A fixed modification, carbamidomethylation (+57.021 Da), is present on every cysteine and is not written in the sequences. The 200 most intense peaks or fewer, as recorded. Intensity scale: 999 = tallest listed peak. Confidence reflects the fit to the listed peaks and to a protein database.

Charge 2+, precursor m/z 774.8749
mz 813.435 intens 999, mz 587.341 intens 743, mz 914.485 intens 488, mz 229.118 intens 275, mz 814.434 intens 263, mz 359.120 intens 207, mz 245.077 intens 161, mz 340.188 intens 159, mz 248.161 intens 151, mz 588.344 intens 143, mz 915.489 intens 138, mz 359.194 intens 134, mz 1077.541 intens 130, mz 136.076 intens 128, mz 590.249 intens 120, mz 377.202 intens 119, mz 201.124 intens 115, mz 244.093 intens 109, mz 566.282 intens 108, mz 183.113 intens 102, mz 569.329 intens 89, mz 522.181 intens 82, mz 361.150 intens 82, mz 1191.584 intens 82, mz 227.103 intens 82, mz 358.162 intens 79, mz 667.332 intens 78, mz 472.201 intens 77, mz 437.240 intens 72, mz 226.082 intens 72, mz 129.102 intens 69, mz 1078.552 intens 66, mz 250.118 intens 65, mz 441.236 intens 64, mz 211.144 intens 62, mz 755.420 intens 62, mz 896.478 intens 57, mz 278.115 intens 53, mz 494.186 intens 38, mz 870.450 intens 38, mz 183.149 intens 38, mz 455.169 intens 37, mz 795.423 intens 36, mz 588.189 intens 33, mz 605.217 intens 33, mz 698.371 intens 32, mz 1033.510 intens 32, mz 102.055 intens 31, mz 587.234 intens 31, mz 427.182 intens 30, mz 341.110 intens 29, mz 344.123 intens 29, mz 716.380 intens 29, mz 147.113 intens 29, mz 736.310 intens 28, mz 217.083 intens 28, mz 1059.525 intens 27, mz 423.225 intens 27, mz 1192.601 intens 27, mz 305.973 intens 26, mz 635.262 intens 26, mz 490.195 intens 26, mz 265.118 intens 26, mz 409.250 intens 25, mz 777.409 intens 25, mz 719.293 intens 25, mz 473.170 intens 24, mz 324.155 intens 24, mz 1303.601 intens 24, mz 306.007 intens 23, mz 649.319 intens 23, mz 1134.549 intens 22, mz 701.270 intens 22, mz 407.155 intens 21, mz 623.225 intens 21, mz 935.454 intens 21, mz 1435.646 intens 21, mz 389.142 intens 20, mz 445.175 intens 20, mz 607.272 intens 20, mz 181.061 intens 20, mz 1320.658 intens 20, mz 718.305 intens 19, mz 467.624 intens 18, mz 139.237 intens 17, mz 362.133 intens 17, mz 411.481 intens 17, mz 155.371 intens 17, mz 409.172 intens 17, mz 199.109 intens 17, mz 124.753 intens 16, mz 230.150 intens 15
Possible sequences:
  IDENYTPEPIETK, 0.99
Modified residues: none
Chemical formula: C68H105N15O26
Theoretical neutral mass: 1547.7355 Da
Intensity explained: 85%
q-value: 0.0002
Species: Clostridioides difficile
Neutral mass: 1547.735 Da
Stretches of unproven order: P9-I10
Peak labels: 102.055 imm. E; 129.102 y1-H2O; 136.076 imm. Y; 147.113 y1; 183.149 PI-CO internal; 199.109 TP internal; 201.124 a2; 211.144 PI internal; 217.083 DE-CO internal; 226.082 EN-H2O internal; 227.103 PE internal; 229.118 b2; 230.150 y2-H2O; 244.093 EN internal; 245.077 DE internal; 248.161 y2; 250.118 NY-CO internal; 265.118 YT internal; 278.115 NY internal; 324.155 PEP internal; 340.188 EPI internal; 341.110 DEN-H2O internal; 358.162 b3; 359.120 DEN internal; 359.194 y3-H2O; 377.202 y3; 389.142 ENY-H2O internal; 407.155 ENY internal; 437.240 PEPI internal; 441.236 PIET internal; 455.169 b4-NH3; 472.201 b4; 522.181 DENY internal; 566.282 PEPIE internal; 569.329 y5-H2O; 587.341 y5; 588.344 y5 isotope; 607.272 a5; 635.262 b5; 667.332 PEPIET internal; 698.371 y6-H2O; 716.380 y6; 718.305 b6-H2O; 719.293 b6-NH3; 736.310 b6; 795.423 y7-H2O; 813.435 y7; 814.434 y7 isotope; 896.478 y8-H2O; 914.485 y8; 915.489 y8 isotope; 1059.525 y9-H2O; 1077.541 y9; 1078.552 y9 isotope; 1191.584 y10; 1303.601 y11-NH3; 1435.646 y12

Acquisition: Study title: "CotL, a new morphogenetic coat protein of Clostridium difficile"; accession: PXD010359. The sample derives from Clostridioides difficile 630. Proteolysis: trypsin. Tandem mass spectra were obtained on Q Exactive HF by means of HCD fragmentation.